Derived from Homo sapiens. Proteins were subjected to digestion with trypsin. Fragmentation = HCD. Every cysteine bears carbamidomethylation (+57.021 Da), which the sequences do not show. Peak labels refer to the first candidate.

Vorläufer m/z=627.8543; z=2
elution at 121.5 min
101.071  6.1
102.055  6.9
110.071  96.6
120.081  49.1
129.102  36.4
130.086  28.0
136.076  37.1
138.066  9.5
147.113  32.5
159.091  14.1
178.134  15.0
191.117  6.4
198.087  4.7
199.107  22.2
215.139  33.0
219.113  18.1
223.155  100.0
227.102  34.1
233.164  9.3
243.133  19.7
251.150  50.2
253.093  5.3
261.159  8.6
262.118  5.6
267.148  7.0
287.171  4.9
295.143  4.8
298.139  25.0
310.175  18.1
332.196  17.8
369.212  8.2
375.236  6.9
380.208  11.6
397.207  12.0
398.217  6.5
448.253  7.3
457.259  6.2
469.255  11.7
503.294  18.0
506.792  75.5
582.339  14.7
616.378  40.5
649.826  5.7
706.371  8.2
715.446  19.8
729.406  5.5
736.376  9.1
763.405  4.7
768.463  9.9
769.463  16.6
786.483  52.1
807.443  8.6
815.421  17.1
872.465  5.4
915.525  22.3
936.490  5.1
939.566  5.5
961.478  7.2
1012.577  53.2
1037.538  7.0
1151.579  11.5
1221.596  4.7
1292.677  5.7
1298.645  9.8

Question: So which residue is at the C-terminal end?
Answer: The residue is valine (V).

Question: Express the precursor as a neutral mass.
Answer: From (m/z − 1.00728) × 2 we get 1253.694 Da.

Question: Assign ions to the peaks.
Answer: y3 at 375.236 | y4 at 503.294 | y5 at 616.378 | y6 at 715.446 | y7 at 786.483 | y8 at 915.525 | y9 at 1012.577 | y9^2 at 506.792 | b2 at 243.133 | y7-NH3 at 769.463 | a2 at 215.139 | int PEA at 298.139 | int PEAV at 397.207 | Imm-Q at 101.071 | Imm-E at 102.055

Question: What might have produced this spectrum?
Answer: IEPEAVLQTRV (secure)

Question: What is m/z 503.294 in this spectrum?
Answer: At m/z 503.294: y4, corresponding to the last 4 residues (QTRV), charge 1+.

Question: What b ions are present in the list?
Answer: b2.